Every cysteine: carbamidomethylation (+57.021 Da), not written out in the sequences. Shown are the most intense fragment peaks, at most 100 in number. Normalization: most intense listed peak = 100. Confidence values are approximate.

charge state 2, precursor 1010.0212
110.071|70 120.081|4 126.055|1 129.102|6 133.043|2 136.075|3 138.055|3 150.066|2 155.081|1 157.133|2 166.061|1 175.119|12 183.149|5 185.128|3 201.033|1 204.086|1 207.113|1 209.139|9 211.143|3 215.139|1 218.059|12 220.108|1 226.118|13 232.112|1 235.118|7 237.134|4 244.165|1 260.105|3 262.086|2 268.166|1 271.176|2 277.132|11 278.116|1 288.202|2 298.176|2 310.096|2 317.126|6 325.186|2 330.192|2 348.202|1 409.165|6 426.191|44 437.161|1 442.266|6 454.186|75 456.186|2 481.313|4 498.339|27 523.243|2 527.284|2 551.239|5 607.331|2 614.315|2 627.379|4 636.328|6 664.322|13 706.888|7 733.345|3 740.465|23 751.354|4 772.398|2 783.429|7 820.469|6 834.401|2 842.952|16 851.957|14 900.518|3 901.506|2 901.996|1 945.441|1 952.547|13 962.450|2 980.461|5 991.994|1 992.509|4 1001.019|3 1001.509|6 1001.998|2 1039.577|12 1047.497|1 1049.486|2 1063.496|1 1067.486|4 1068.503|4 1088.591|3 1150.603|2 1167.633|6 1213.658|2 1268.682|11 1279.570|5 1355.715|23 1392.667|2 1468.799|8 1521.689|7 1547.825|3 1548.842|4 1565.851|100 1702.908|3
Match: GCVHPISTQSPDLEPILR - 99%
Modified residues: only the fixed ones
Monoisotopic mass: 2018.0255 Da
Share of listed intensity explained: 82%
Bond coverage: 14 of 17
From protein: Kininogen-1 (KNG1, P01042)
Organism: Homo sapiens
Precursor neutral mass: 2018.028 Da
Residues the ladder does not order: G1-C2, P11-D12, P15-I16
Peak labels: 110.071 (imm(H)); 133.043 (imm(C(cam))); 175.119 (y1); 183.149 (int. PI-28); 209.139 (int. VH-28); 211.143 (int. PI); 218.059 (b2); 232.112 (int. CV-28); 235.118 (int. HP); 237.134 (int. VH); 260.105 (int. CV); 271.176 (y2-17); 288.202 (y2); 298.176 (int. PIS); 317.126 (b3); 348.202 (int. HPI); 426.191 (a4); 454.186 (b4); 481.313 (y4-17); 498.339 (y4); 523.243 (a5); 527.284 (int. PISTQ); 551.239 (b5); 614.315 (int. PISTQS); 627.379 (y5); 636.328 (a6); 664.322 (b6); 733.345 (b7-18); 740.465 (y6); 751.354 (b7); 783.429 (y14^2); 842.952 (y15-18^2); 851.957 (y15^2); 952.547 (y8); 962.450 (b9-18); 980.461 (b9); 1001.019 (precursor-18^2); 1001.509 (precursor-17^2); 1039.577 (y9); 1049.486 (b10-18); 1067.486 (b10); 1150.603 (y10-17); 1167.633 (y10); 1268.682 (y11); 1279.570 (b12); 1355.715 (y12); 1392.667 (b13); 1468.799 (y13); 1521.689 (b14); 1565.851 (y14); 1702.908 (y15)

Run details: Sampled organism(s): Homo sapiens. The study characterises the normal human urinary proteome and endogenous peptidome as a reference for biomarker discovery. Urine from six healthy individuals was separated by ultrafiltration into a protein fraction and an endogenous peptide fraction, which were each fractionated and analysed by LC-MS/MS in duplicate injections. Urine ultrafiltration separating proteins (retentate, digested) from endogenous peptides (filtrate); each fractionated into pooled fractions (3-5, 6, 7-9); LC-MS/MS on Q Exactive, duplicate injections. Note that fragmentation was by HCD.